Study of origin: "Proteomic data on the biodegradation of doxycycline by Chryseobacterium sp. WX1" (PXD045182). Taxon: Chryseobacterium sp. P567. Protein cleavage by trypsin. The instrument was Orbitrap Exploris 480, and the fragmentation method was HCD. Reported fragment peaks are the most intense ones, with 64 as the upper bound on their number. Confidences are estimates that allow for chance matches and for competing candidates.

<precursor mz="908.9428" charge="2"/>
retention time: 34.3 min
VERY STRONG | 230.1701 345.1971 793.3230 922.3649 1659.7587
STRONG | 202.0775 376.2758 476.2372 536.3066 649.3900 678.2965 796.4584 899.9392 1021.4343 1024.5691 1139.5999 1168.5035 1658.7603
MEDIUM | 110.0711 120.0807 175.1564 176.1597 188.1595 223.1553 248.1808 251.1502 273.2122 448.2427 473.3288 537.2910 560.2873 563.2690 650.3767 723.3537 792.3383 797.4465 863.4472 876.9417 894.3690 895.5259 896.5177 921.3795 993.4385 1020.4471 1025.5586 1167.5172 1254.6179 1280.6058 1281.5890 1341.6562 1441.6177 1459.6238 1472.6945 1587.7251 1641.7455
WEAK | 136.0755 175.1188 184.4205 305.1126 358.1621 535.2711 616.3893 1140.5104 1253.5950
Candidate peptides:
1) [TMT6plex]-DMSN[Deamidated]DEVFLC[Carbamidomethyl]K[TMT6plex], probability 99%
Modifications: a TMT 6/10/11-plex tag on the N-terminus, deamidation on N4, carbamidomethylation on C10 and a TMT 6/10/11-plex tag on K11
Chemical formula: C72[13C]8H127N15[15N]2O26S2
Cleavages seen: 10 of 10
Measured neutral mass: 1815.871 Da
Order not fixed by the main ion series: none
Assigned peaks:
  376.2758 y1
  536.3066 y2
  649.3900 y3
  796.4584 y4
  895.5259 y5
  1024.5691 y6
  1139.5999 y7
  1254.6179 y8
  1341.6562 y9
  1472.6945 y10
  345.1971 b1
  476.2372 b2
  563.2690 b3
  678.2965 b4
  793.3230 b5
  922.3649 b6
  1021.4343 b7
  1168.5035 b8
  1281.5890 b9
  1441.6177 b10
  448.2427 a2
  535.2711 a3
  894.3690 a6
  993.4385 a7
  1140.5104 a8
  1253.5950 a9
  899.9392 precursor-H2O++
  120.0807 imm F
  230.1701 whole tag